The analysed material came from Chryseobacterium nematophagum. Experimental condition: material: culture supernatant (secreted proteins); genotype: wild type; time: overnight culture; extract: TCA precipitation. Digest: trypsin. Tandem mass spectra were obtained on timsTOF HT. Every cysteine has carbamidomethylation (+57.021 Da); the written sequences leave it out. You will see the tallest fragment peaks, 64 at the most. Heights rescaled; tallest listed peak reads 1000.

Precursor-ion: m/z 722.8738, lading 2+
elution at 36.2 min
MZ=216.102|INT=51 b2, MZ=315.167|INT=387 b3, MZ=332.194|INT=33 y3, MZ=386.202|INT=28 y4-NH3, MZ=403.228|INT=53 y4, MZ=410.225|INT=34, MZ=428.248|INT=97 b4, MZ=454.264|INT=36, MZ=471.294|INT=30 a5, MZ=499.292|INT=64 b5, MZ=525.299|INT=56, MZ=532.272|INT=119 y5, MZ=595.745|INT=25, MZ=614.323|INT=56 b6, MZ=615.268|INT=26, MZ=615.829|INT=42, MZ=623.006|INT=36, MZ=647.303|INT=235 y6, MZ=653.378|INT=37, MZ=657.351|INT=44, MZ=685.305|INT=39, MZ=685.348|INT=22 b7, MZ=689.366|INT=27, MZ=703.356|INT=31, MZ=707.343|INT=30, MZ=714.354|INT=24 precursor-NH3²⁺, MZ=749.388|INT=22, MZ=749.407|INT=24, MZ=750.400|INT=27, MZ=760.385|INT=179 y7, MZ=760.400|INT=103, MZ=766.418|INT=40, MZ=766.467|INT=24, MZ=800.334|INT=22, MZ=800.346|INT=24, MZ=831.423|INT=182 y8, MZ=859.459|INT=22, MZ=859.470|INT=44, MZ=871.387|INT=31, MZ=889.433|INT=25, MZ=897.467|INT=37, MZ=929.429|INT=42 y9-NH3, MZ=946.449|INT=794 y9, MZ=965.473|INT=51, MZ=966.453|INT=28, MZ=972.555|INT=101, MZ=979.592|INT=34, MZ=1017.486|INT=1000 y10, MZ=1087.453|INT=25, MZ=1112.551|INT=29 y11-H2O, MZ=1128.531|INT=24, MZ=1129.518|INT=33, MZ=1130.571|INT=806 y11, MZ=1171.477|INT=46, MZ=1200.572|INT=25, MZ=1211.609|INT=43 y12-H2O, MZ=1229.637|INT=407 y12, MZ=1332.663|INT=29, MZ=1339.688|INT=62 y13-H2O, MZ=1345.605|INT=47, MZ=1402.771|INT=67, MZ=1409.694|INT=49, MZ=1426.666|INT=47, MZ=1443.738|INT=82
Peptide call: SQVLADALDEANAK
Match probability: 99%
Precursor mass error: +8.7 ppm
Matched intensity: 75%
Bond coverage: 10 of 13
Precursor neutral mass: 1443.733 Da
Order not fixed by the main ion series: S1-Q2, N12-K14
Another precursor seems to contribute: SDDGVLVAYPNPAK [z=2] - y6 689.37, y7 760.40, y8 859.47, y9 972.56